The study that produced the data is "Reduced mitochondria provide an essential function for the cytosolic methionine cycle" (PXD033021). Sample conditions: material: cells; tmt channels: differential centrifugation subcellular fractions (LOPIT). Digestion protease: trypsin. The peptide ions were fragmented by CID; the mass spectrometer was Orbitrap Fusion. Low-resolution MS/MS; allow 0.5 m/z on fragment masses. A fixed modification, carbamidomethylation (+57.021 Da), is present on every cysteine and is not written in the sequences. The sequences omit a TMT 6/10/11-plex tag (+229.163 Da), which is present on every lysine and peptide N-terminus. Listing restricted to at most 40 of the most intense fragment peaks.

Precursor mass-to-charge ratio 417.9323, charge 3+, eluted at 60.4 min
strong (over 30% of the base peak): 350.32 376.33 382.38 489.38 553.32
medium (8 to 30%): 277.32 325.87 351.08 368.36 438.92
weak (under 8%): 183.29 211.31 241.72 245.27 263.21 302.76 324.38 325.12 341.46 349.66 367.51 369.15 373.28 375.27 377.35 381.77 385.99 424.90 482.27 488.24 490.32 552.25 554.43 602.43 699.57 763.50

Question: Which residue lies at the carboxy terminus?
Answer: Lysine, symbol K.

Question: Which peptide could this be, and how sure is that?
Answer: HDAPLLK (99%)

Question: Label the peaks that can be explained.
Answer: 350.32 = y4++, 553.32 = b3, 382.38 = b5++, 489.38 = y2, 376.33 = y1, 325.87 = b4++, 438.92 = b6++, 277.32 = b3++, 602.43 = y3, 554.43 = b3 iso1, 385.99 = y5++, 763.50 = b5, 482.27 = b2, 490.32 = y2 iso1, 699.57 = y4, 241.72 = b2++, 377.35 = y1 iso1, 245.27 = y2++, 373.28 = b5-H2O++

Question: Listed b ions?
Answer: b2, b3, b4, b5 and b6.

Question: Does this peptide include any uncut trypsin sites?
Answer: No.

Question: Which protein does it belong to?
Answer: RNA helicase (PAPYR_24, A0ABQ8UVD2), residues 754 to 760.

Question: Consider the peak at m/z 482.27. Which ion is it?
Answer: You are looking at b2 at m/z 482.27, which corresponds to the first 2 residues (HD), charge 1+.